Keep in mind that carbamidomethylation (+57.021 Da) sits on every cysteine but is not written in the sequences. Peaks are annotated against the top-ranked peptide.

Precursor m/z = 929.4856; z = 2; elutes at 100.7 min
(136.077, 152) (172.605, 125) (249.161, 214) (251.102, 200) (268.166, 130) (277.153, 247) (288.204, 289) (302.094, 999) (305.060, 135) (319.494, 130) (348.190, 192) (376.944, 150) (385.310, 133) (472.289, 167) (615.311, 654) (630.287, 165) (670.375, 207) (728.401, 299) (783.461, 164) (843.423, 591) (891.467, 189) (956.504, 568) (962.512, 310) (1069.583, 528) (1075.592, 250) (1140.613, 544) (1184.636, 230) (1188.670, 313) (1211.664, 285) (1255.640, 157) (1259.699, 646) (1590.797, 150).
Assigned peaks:
* 288.20 = y(2)
* 615.31 = y(5)
* 728.40 = y(6)
* 843.42 = y(7)
* 956.50 = y(8)
* 1069.58 = y(9)
* 1140.61 = y(10)
* 1211.66 = y(11)
* 277.15 = b(2)
* 348.19 = b(3)
* 630.29 = b(6)-NH3
* 249.16 = a(2)
* 136.08 = immonium Y
Putative peptide: YLAANNAALIDLPDDLR - 99%
Modified residues: none
Formula: C82H132N22O27
Theoretical neutral mass: 1856.9632 Da
Bond coverage: 10 of 16
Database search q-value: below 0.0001
Protein match: 5-methyltetrahydropteroyltriglutamate--homocysteine methyltransferase (BSQ49_09375, A0A3S6QQL4)
Organism: Liquorilactobacillus hordei
Observed mass: 1856.957 Da
Residues the ladder does not order: Y1-L2, A4-N6, P13-D15, L16-R17

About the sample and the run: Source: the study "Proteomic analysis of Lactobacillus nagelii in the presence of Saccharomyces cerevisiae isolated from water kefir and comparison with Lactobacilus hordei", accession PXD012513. Digestion enzyme: trypsin. The instrument in this experiment was Q Exactive HF; ions were fragmented by HCD.